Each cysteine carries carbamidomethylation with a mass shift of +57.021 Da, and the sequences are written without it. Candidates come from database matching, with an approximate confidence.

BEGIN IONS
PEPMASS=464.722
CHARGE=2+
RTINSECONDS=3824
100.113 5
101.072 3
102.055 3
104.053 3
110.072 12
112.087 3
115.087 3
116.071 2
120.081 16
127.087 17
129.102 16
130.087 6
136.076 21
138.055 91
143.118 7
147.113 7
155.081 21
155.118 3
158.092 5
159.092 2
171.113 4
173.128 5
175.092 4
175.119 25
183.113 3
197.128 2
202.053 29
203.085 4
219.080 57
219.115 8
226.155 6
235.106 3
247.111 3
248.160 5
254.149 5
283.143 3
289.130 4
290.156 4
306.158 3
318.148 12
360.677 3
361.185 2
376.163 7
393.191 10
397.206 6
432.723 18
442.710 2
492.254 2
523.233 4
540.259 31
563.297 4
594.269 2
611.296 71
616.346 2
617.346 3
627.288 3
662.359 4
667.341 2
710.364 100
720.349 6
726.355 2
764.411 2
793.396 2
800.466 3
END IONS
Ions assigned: 175.12 -> y1, 306.16 -> y2, 393.19 -> y3, 540.26 -> y4, 611.30 -> y5, 710.36 -> y6, 219.08 -> b2, 318.15 -> b3, 158.09 -> y1-NH3, 289.13 -> y2-NH3, 376.16 -> y3-NH3, 523.23 -> y4-NH3, 594.27 -> y5-NH3, 155.08 -> b2-CH4SO, 254.15 -> b3-CH4SO, 290.16 -> a3, 432.72 -> precursor-CH4SO²⁺, 143.12 -> internal VA-CO, 171.11 -> internal VA, 219.12 -> internal AF, 235.11 -> internal FS, 247.11 -> internal M[+15.9949]V, 104.05 -> imm(M), 112.09 -> imm(R-NH3), 120.08 -> imm(F)
Candidates, best first:
#1 AM[+15.9949]VAFSMR (very strong, 99%)
Modifications: oxidation on M2
Molecular formula: C39H65N11O11S2
Backbone bonds with an ion: 6 of 7
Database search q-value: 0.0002
Neutral mass: 927.429 Da

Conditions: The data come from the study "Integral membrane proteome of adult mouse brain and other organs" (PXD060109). Taxonomy: Mus musculus. Recorded for this sample: genotype: wild type; material: kidney; extract: integral membrane fraction (carbonate-extracted); time: adult. The sample was digested using trypsin.